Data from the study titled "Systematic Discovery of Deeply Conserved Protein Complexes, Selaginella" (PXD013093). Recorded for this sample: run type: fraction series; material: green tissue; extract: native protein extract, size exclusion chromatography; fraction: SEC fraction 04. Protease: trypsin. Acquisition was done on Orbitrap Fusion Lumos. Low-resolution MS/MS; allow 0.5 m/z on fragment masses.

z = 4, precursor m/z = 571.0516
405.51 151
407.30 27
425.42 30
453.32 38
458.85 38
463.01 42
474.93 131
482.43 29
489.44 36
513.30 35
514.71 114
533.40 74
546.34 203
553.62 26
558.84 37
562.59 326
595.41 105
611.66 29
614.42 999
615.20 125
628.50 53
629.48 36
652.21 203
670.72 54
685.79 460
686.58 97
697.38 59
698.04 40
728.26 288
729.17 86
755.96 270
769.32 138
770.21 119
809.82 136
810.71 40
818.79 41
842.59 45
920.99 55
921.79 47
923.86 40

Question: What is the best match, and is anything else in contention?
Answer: QVTLGFVDLLRDDYIDKDR - secure

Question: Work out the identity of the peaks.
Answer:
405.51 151 y6^2+
407.30 27 n/a
425.42 30 n/a
453.32 38 n/a
458.85 38 n/a
463.01 42 n/a
474.93 131 y11^3+
482.43 29 n/a
489.44 36 n/a
513.30 35 n/a
514.71 114 n/a
533.40 74 y4
546.34 203 y13^3+
553.62 26 n/a
558.84 37 n/a
562.59 326 n/a
595.41 105 n/a
611.66 29 n/a
614.42 999 y15^3+
615.20 125 n/a
628.50 53 n/a
629.48 36 n/a
652.21 203 n/a
670.72 54 n/a
685.79 460 y17^3+
686.58 97 n/a
697.38 59 n/a
698.04 40 n/a
728.26 288 n/a
729.17 86 n/a
755.96 270 n/a
769.32 138 y12^2+
770.21 119 n/a
809.82 136 n/a
810.71 40 n/a
818.79 41 n/a
842.59 45 n/a
920.99 55 n/a
921.79 47 n/a
923.86 40 n/a

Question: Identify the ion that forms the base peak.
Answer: The signal at m/z 614.42 corresponds to y15^3+, namely the last 15 residues (GFVDLLRDDYIDKDR), charge 3+.

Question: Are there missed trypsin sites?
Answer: The number of missed sites is 2: after R11 and K17.